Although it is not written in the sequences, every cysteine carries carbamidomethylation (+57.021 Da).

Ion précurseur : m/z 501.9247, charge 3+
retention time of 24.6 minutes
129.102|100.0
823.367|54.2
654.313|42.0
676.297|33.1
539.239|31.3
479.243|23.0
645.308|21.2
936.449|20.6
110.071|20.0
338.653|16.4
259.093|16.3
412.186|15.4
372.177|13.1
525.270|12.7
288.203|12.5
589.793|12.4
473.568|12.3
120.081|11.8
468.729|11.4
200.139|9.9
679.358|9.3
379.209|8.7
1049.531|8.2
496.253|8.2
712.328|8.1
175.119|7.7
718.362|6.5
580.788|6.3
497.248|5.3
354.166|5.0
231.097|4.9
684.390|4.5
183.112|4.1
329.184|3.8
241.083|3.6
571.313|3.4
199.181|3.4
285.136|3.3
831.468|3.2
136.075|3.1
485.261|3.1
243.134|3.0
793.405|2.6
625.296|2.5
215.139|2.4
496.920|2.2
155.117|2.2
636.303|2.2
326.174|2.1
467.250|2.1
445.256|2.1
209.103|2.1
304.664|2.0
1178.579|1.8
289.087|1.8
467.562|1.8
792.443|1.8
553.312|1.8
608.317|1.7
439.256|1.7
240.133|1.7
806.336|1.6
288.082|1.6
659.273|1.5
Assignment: PPHIYAISESAYR
Reliability: 0.90
PTMs: none; Calculated monoisotopic mass: 1502.7518 Da; Mass error: +0.3 ppm; Explained intensity: 10%; Cleavages seen: 7 of 12; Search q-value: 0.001; Source protein: Myosin-10 (MYH10, P35580); Organism: Homo sapiens; Measured neutral mass: 1502.752 Da; Order not fixed by the main ion series: P1-I4, S10-Y12
Fragment matches: {"imm(H)": 110.071, "imm(Y)": 136.075, "y1+": 175.119, "b5++": 304.664, "b4+": 445.256, "y4+": 496.253, "b5+": 608.317, "y5+": 625.296, "b6+": 679.358, "y6+": 712.328, "b7+": 792.443}

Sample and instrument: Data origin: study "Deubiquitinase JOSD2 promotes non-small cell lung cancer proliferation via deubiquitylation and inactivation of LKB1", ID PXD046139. Taxon: Homo sapiens. Recorded for this sample: material: cell lysate affinity pull-down. Digestion protease: trypsin. These are HCD spectra acquired on Q Exactive Plus.